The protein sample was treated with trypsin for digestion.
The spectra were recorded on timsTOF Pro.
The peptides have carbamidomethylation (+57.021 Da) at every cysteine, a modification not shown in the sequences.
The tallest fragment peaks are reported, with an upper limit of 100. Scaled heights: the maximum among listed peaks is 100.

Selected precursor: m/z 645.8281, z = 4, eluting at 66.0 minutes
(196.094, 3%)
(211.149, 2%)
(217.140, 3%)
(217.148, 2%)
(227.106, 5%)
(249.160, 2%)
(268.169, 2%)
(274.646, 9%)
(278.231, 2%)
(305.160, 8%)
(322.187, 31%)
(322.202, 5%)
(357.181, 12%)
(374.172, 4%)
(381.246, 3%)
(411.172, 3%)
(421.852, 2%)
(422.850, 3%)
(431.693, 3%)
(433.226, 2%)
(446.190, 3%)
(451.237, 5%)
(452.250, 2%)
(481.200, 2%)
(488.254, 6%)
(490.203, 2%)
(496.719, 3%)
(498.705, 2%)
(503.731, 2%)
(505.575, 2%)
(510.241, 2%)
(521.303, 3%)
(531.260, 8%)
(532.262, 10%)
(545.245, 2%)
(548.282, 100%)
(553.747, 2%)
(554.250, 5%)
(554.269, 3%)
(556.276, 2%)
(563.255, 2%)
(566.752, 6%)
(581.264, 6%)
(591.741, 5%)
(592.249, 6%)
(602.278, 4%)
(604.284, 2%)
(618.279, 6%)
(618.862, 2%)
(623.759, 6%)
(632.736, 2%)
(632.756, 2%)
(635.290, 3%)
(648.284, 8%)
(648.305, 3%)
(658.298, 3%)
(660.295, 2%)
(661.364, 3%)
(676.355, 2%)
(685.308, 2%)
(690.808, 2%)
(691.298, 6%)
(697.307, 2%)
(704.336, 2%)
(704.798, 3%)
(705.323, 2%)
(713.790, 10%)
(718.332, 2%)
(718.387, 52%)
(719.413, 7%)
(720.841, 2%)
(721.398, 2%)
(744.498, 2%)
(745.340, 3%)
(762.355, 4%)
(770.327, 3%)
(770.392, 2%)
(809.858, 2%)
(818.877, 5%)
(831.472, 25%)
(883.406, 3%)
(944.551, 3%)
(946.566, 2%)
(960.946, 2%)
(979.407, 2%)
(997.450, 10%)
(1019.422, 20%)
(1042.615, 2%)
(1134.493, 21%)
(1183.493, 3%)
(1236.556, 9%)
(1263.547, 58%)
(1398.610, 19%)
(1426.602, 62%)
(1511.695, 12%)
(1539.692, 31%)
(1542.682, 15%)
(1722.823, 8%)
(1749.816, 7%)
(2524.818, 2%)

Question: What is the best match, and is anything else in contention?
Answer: MIADDHSLNHEYLPILGLPEFR [secure]

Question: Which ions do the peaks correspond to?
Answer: 322.187 is y_2, 451.237 is y_3, 548.282 is y_4, 274.646 is y_4++, 661.364 is y_5, 718.387 is y_6, 831.472 is y_7, 944.551 is y_8, 521.303 is y_9++, 770.327 is b_7, 883.406 is b_8, 997.450 is b_9, 1134.493 is b_10, 1263.547 is b_11, 421.852 is b_11+++, 1426.602 is b_12, 1539.692 is b_13, 818.877 is b_14++, 1749.816 is b_15, 305.160 is y_2-NH3, 433.226 is y_3-H2O, 531.260 is y_4-NH3, 623.759 is b_11-NH3++, 704.798 is b_12-H2O++, 809.858 is b_14-H2O++, 217.140 is a_2, 1398.610 is a_12, 1511.695 is a_13, 374.172 is internal PEF, 381.246 is internal PILG

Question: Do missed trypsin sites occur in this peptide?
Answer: Count: 0.

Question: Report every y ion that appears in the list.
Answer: y2, y3, y4, y5, y6, y7, y8 and y9.

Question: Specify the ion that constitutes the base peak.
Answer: The ion observed at m/z 548.282 is y_4. It represents the last 4 residues (PEFR), charge 1+.